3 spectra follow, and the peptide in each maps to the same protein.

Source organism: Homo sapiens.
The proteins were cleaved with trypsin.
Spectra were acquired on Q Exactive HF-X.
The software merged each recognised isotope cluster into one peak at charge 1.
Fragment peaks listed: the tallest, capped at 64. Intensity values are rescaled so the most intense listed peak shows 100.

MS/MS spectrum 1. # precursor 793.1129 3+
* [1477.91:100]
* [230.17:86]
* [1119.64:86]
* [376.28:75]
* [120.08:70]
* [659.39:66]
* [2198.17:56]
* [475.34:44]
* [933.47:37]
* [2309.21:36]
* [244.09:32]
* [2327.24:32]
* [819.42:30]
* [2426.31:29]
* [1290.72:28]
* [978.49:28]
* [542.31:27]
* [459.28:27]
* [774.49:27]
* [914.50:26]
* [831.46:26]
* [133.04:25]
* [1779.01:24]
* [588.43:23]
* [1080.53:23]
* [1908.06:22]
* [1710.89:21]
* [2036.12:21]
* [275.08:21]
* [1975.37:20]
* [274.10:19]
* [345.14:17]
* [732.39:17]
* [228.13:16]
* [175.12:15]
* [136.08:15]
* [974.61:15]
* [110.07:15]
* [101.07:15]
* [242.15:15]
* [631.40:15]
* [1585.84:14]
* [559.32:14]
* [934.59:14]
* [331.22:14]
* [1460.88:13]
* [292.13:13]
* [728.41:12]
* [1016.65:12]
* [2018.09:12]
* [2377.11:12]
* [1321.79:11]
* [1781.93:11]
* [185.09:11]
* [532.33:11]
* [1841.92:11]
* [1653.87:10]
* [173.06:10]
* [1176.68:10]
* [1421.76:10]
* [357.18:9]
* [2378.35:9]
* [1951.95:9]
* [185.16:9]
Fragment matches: 230.17 is whole tag; 376.28 is y1; 475.34 is y2; 978.49 is b6; 774.49 is y5; 914.50 is b6-CH4SO; 831.46 is b5; 588.43 is y3; 732.39 is b4; 974.61 is y7; 101.07 is Q immonium; 1585.84 is b12-H2O
Leading candidate: MNK(+229.16)EVM(+15.99)PSIQSLDALVK(+229.16), secure

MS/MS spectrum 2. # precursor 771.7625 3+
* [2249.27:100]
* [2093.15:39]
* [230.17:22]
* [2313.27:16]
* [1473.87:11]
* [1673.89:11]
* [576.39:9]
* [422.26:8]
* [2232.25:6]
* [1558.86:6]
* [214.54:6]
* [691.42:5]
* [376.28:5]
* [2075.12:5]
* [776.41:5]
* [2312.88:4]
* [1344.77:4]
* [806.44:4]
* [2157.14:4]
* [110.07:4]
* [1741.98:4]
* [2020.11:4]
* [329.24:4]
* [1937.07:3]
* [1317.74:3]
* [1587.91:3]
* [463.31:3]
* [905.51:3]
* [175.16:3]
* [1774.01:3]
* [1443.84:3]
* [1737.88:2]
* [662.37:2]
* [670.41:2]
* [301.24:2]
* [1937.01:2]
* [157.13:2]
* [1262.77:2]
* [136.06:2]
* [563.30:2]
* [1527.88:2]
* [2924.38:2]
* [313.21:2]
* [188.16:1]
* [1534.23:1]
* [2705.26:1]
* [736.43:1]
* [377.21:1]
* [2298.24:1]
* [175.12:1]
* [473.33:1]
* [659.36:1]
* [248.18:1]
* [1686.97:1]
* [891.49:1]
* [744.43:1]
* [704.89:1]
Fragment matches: 230.17 is whole tag; 2313.27 is parent; 1473.87 is y9; 1673.89 is b11-CH4SO; 576.39 is y3; 1558.86 is b10-CH4SO; 691.42 is y4; 376.28 is y1; 776.41 is b5-CH4SO; 1344.77 is b8-CH4SO; 806.44 is y5; 1937.07 is y13; 1587.91 is y10; 463.31 is y2; 905.51 is y6; 1774.01 is y12; 1443.84 is b9-CH4SO; 1737.88 is b11; 662.37 is b4-CH4SO; 1262.77 is y7; 563.30 is b3-CH4SO; 377.21 is b1; 1686.97 is y11; 704.89 is b8^2
Leading candidate: (+229.16)-M(+15.99)YSVNPNK(+229.16)VDDLSK(+229.16), secure

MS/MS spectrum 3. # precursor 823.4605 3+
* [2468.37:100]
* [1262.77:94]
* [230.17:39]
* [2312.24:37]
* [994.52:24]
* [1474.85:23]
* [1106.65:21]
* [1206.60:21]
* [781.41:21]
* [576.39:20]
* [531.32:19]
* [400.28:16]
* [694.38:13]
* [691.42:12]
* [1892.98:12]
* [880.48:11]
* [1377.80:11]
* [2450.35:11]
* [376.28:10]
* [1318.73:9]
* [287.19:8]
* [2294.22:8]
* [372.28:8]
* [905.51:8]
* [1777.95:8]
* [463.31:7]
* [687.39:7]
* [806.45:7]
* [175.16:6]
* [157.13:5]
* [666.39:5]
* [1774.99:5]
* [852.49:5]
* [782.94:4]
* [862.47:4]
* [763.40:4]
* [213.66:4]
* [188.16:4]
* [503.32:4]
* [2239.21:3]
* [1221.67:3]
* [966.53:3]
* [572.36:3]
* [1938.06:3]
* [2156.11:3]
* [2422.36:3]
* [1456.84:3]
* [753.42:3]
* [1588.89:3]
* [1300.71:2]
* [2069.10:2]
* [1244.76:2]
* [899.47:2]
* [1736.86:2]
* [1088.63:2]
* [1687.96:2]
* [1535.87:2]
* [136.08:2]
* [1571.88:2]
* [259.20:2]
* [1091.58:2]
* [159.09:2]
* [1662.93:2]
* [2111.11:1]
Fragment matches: 2468.37 is parent; 1262.77 is y7; 230.17 is whole tag; 994.52 is b7; 1474.85 is y9; 1206.60 is b9; 781.41 is b5; 576.39 is y3; 531.32 is b3; 400.28 is b2; 694.38 is b4; 691.42 is y4; 1892.98 is b13; 880.48 is b6; 1377.80 is y8; 376.28 is y1; 287.19 is b1; 372.28 is a2; 905.51 is y6; 1777.95 is b12; 463.31 is y2; 687.39 is internal-N(+0.98)K(+229.16)VD; 806.45 is y5; 666.39 is a4; 1774.99 is y12; 852.49 is a6; 862.47 is b6-H2O; 763.40 is b5-H2O; 503.32 is a3; 966.53 is a7; 572.36 is internal-N(+0.98)K(+229.16)V; 1938.06 is y13; 1456.84 is y9-H2O; 753.42 is a5; 1588.89 is y10; 2069.10 is y14; 1244.76 is y7-H2O; 899.47 is internal-PN(+0.98)K(+229.16)VDD; 1687.96 is y11; 136.08 is Y immonium; 1571.88 is y10-NH3; 259.20 is a1; 1091.58 is b8; 1662.93 is b11
Leading candidate: (+229.16)-GLMYSVNPN(+0.98)K(+229.16)VDDLSK(+229.16), secure

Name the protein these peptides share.
Gastrokine-1 (GKN1, Q9NS71).

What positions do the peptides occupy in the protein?
MNKEVMPSIQSLDALVK (86-102), GLMYSVNPNKVDDLSK (118-133), MYSVNPNKVDDLSK (120-133).

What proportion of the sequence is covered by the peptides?
33/185 residues (18%).